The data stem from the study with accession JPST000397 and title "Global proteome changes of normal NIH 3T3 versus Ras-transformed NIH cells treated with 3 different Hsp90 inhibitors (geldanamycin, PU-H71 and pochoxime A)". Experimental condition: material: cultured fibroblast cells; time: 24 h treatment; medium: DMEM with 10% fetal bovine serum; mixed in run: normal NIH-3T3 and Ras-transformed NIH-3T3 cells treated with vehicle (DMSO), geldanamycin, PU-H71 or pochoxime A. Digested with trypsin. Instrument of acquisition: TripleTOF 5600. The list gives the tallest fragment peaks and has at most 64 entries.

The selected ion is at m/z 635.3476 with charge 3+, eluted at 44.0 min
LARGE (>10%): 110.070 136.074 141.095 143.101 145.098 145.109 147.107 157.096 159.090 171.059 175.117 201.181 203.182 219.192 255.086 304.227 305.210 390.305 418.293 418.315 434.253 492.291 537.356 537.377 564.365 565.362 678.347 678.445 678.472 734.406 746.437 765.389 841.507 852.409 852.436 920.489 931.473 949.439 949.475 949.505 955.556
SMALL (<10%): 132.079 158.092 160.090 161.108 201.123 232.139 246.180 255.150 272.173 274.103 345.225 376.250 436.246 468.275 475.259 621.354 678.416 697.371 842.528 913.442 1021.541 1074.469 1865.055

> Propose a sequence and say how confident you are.
[+304.2054]-LFIYNPSSGEFLGR, probable, 90%

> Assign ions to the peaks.
175.117 y1, 232.139 y2, 345.225 y3, 492.291 y4, 678.347 y6, 765.389 y7, 852.409 y8, 949.475 y9, 418.293 b1, 565.362 b2, 678.445 b3, 841.507 b4, 955.556 b5, 158.092 y1-NH3, 475.259 y4-NH3, 931.473 y9-H2O, 390.305 a1, 537.377 a2, 274.103 internal SGE, 136.074 Y immonium, 305.210 tag ion

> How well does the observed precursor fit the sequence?
That is an error of +3.3 ppm, since the calculated m/z is 635.3455.

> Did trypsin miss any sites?
No missed sites.

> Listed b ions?
b1, b2, b3, b4 and b5.